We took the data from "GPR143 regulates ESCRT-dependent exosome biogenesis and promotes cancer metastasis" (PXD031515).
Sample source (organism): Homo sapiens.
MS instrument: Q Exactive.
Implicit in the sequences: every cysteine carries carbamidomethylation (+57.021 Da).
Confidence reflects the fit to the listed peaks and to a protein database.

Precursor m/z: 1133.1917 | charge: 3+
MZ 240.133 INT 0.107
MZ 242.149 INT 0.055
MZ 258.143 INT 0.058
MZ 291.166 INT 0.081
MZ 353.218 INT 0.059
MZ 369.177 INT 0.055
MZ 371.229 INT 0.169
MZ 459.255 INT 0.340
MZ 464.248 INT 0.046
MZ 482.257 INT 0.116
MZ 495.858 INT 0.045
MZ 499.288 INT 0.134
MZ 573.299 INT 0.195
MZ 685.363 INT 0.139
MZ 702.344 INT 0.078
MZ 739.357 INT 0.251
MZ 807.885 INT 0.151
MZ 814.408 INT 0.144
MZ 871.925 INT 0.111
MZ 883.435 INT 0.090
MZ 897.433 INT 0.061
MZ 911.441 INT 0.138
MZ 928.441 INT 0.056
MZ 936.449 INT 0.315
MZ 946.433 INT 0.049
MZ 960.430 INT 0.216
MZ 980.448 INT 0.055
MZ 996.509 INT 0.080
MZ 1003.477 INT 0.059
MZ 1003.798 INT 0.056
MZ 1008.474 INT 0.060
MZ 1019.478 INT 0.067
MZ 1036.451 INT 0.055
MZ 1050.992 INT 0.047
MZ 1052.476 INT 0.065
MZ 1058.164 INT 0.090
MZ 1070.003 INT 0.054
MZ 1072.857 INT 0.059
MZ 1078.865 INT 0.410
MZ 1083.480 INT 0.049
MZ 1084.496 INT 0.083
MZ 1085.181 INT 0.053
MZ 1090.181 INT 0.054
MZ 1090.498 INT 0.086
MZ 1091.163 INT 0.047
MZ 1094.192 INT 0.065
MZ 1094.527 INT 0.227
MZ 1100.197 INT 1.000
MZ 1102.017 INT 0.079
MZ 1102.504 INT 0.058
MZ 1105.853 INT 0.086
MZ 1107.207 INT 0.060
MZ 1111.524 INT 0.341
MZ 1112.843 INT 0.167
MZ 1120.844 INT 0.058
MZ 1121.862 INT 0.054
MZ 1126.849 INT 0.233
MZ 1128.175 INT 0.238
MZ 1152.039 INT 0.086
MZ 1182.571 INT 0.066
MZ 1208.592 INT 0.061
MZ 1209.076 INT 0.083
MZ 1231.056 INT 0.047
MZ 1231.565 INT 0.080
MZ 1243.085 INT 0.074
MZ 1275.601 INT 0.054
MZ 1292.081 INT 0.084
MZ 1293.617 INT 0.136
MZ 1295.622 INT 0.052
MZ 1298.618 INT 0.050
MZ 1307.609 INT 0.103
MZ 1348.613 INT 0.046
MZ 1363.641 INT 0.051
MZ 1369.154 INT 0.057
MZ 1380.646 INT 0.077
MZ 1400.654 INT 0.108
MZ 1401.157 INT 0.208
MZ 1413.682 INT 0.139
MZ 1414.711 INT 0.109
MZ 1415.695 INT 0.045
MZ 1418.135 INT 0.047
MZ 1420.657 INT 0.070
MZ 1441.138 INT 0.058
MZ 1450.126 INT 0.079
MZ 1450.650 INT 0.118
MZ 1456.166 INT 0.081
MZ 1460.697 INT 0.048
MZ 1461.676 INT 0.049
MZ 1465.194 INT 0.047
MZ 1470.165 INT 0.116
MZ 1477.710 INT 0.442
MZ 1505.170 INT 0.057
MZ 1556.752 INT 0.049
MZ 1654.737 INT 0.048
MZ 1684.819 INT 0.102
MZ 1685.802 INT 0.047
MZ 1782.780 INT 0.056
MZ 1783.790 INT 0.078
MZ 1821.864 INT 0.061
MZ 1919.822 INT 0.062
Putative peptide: KEIQWES[Phospho]LTTSAAEGAHPSPLM[Oxidation]PHENPASGK at M+1
Match confidence: good
Other contenders: none found
Formula: C143H223N40O52PS; Monoisotopic mass: 3395.5493 Da; Source protein: G-protein coupled receptor 143 (GPR143, P51810); Location: 325-355; Protein's organism: Homo sapiens; Order taken from the database: K1-E2, S11-E14, P20-L21, P23-H24, P27-A28, S29-K31
Explained peaks: 240.133 -> b(2)-H2O | 242.149 -> internal IQ | 258.143 -> b(2) | 291.166 -> y(3) | 353.218 -> b(3)-H2O | 371.229 -> b(3) | 459.255 -> y(5) | 482.257 -> b(4)-NH3 | 499.288 -> b(4) | 573.299 -> y(6) | 685.363 -> b(5) | 702.344 -> y(7) | 739.357 -> y(14)²⁺ | 807.885 -> y(15)²⁺ | 814.408 -> b(6) | 871.925 -> y(17)²⁺ | 883.435 -> b(7)-H3PO4 | 911.441 -> b(17)-H3PO4²⁺ | 936.449 -> y(9) | 960.430 -> b(17)²⁺ | 996.509 -> b(8)-H3PO4 | 1003.477 -> b(19)-H3PO4²⁺ | 1019.478 -> y(10)-CH4SO | 1050.992 -> y(21)²⁺ | 1052.476 -> b(19)²⁺ | 1083.480 -> y(10) | 1084.496 -> y(10) iso1 | 1100.197 -> precursor-H3PO4³⁺ | 1111.524 -> precursor-CH4SO³⁺ | 1126.849 -> precursor-H2O³⁺ | 1152.039 -> y(23)²⁺ | 1208.592 -> y(24)²⁺ | 1209.076 -> y(24)²⁺ iso1 | 1231.056 -> b(22)²⁺ | 1231.565 -> b(22)²⁺ iso1 | 1243.085 -> y(25)-H3PO4²⁺ | 1275.601 -> y(12)-H2O | 1292.081 -> y(25)²⁺ | 1293.617 -> y(12) | 1307.609 -> y(26)-H3PO4²⁺ | 1363.641 -> y(13)-NH3 | 1380.646 -> y(13) | 1400.654 -> y(27)-H3PO4²⁺ | 1401.157 -> y(27)-H3PO4²⁺ iso1 | 1420.657 -> b(26)-H3PO4²⁺ | 1441.138 -> y(27)-NH3²⁺ | 1460.697 -> y(14)-NH3 | 1461.676 -> y(14)-NH3 iso1 | 1477.710 -> y(14) | 1505.170 -> y(28)-NH3²⁺ | 1556.752 -> b(14)-H3PO4 | 1654.737 -> b(14) | 1684.819 -> b(16)-H3PO4 | 1685.802 -> y(16) | 1782.780 -> b(16) | 1783.790 -> b(16) iso1 | 1821.864 -> b(17)-H3PO4 | 1919.822 -> b(17)